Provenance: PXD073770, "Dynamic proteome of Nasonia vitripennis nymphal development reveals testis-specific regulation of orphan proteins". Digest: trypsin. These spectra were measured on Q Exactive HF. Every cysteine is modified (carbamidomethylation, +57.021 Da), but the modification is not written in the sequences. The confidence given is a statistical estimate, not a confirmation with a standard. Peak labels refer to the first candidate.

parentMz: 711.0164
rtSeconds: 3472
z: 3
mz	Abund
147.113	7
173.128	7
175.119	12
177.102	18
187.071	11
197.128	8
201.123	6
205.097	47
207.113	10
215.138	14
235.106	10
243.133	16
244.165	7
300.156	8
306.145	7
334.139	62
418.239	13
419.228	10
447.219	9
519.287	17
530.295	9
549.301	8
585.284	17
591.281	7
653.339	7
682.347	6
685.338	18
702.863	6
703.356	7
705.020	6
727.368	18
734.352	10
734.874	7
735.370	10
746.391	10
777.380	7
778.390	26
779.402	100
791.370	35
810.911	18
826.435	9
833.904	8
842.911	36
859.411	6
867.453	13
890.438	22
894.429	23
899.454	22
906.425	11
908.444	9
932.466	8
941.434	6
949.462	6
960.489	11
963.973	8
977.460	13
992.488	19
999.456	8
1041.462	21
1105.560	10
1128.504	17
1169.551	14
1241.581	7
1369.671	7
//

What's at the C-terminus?
R, arginine.

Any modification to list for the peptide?
Yes, the peptide has oxidation on M11.

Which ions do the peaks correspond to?
y1 175.12, y4 418.24, y5 519.29, y6 682.35, y7 779.40, y8 894.43, y9 1041.46, y10 1169.55, y10²⁺ 585.28, y12 1369.67, y12²⁺ 685.34, y13²⁺ 734.87, y14²⁺ 778.39, y15²⁺ 842.91, y16²⁺ 899.45, y17²⁺ 963.97, y18²⁺ 992.49, b2 205.10, b3 334.14, b4 447.22, y9-CH4SO 977.46, y10-CH4SO 1105.56, y12-CH4SO²⁺ 653.34, y14-CH4SO²⁺ 746.39, y15-CH4SO²⁺ 810.91, y15-H2O²⁺ 833.90, y16-CH4SO²⁺ 867.45, y18-CH4SO²⁺ 960.49, a2 177.10, a3 306.15, a4 419.23, SI-CO internal 173.13, GE internal 187.07, SI internal 201.12, EI-CO internal 215.14, EI internal 243.13, GEI internal 300.16, y13²⁺ M+1 735.37

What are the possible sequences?
1) FGEIESVSIKM(ox)DPYTGVSR - 99%

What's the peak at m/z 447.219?
The ion at m/z 447.219 is b4, corresponding to the first 4 residues (FGEI), charge 1+.

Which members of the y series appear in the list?
y1, y4, y5, y6, y7, y8, y9, y10, y12, y13, y14, y15, y16, y17 and y18.

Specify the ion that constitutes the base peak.
The annotation at m/z 779.402 is y7, which stands for the last 7 residues (PYTGVSR), charge 1+.